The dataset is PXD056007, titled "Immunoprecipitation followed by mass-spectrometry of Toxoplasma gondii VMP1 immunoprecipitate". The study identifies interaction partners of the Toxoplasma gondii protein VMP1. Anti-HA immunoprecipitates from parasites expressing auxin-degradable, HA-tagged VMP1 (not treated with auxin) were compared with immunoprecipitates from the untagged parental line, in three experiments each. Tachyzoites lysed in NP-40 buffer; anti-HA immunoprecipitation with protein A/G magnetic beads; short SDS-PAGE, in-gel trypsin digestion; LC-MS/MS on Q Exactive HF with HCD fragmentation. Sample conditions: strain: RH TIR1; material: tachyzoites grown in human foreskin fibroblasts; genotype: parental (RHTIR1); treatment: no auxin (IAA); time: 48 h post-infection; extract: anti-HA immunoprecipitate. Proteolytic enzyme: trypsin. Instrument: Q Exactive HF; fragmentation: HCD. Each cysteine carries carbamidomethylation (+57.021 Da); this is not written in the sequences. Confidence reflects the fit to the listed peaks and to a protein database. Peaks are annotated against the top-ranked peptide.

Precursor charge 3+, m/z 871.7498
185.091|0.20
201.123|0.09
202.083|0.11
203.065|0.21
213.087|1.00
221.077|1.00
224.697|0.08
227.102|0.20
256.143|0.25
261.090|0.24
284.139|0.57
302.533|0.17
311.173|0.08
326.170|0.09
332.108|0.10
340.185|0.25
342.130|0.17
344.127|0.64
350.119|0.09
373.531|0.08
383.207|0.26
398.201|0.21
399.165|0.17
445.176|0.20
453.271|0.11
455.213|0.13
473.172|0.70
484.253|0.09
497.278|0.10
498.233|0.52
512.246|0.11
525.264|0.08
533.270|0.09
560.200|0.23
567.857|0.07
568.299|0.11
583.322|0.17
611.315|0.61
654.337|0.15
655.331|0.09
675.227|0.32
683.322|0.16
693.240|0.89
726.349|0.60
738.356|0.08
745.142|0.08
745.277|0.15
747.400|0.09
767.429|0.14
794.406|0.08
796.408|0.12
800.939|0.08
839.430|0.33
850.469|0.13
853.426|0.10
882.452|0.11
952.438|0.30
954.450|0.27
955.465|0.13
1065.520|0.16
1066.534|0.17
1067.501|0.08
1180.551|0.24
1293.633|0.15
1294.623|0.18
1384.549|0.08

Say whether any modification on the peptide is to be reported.
No, none to report.

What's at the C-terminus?
D, aspartate.

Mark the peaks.
221.077 y(2) +SD, 350.119 y(3) +E, 693.240 y(6) +PDM, 326.170 b(3) +LDP, 512.246 b(4) +W, 611.315 b(5) +V, 726.349 b(6) +D, 839.430 b(7) +I, 954.450 b(8) +D, 1180.551 b(10) +PE, 1293.633 b(11) +L, 203.065 y(2)-H2O, 332.108 y(3)-H2O, 675.227 y(6)-H2O, 201.123 a(2), 484.253 a(4), 583.322 a(5), 340.185 internal-PEL, 342.130 internal-DPE, 344.127 internal-PDM, 383.207 internal-PWV, 399.165 internal-DPW, 453.271 internal-PELL, 455.213 internal-IDPE, 473.172 internal-PDME, 498.233 internal-DPWV, 560.200 internal-PDMES

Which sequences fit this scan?
LDPWVDIDPELLSNITVPDMESD
Match probability: 0.99